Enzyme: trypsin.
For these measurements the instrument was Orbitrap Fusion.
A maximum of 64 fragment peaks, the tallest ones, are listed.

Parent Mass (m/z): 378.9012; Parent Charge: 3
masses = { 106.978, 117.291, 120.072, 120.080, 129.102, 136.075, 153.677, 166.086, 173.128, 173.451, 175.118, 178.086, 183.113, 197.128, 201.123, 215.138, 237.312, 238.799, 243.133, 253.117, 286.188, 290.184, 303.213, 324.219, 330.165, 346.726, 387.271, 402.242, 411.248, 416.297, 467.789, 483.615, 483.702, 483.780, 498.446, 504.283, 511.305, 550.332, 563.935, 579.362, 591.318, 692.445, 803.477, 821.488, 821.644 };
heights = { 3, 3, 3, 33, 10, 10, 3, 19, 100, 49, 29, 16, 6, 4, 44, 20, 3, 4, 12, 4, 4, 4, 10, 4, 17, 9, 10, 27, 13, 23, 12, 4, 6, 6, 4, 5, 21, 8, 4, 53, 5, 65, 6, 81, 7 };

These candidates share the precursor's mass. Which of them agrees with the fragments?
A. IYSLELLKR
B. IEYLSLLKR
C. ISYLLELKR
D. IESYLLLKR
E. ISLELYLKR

E, namely ISLELYLKR.

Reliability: 0.99
Ion assignments: 173.128 (a2), 821.488 (y6), 692.445 (y5), 579.362 (y4), 201.123 (b2), 175.118 (y1), 402.242 (y6-18^2+), 416.297 (y3), 511.305 (y8^2+), 215.138 (internal LE-28), 330.165 (internal SLE), 411.248 (y6^2+), 243.133 (internal LE), 467.789 (y7^2+), 136.075 (imm(Y)), 303.213 (y2), 346.726 (y5^2+), 803.477 (y6-18), 183.113 (b2-18), 290.184 (y4^2+), 286.188 (y2-17)